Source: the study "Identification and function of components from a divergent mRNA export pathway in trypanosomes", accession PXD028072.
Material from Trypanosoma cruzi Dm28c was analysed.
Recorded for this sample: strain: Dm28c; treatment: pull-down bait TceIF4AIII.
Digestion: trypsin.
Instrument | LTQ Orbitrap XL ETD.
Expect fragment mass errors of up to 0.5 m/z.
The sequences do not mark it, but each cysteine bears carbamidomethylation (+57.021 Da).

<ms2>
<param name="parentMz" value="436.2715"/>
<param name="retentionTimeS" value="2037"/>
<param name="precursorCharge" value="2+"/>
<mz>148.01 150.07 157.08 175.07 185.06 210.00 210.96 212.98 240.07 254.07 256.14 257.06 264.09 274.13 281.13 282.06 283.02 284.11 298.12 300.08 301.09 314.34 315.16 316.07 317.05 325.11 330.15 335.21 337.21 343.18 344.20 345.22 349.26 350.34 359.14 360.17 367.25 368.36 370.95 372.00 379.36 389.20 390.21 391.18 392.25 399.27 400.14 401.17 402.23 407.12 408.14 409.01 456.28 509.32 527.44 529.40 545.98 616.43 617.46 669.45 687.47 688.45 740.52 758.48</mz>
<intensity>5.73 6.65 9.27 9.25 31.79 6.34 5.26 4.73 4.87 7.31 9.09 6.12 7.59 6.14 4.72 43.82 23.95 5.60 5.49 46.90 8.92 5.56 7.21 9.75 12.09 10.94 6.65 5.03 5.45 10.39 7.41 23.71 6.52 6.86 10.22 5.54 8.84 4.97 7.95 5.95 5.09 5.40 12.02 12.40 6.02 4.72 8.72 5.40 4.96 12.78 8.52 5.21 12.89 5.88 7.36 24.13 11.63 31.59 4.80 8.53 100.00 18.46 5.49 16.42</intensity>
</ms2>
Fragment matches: y1 +R 175.07, y2 +V 274.13, y3 +A 345.22, y5 +LA 529.40, y6 +S 616.43, y7 +A 687.47, y8 +A 758.48, b2 +IA 185.06, b3 +A 256.14, b4 +S 343.18, b5 +L 456.28, b6 +A 527.44, y4-NH3 399.27, y8-H2O 740.52, b4-H2O 325.11, b6-H2O 509.32, a4 315.16, a2 or y1-H2O 157.08, y7-H2O or a8 669.45, y6 M+1 617.46, y7 M+1 688.45
ID: IAASLAAVR [0.99]
Mods: none
Calculated mass: 870.5287 Da
Precursor mass error: -0.3 ppm
Matched intensity: 47%
Backbone bonds with an ion: 8 of 8
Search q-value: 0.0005
From protein: Delta-1-pyrroline-5-carboxylate synthase (TCDM_02659, V5B5L8)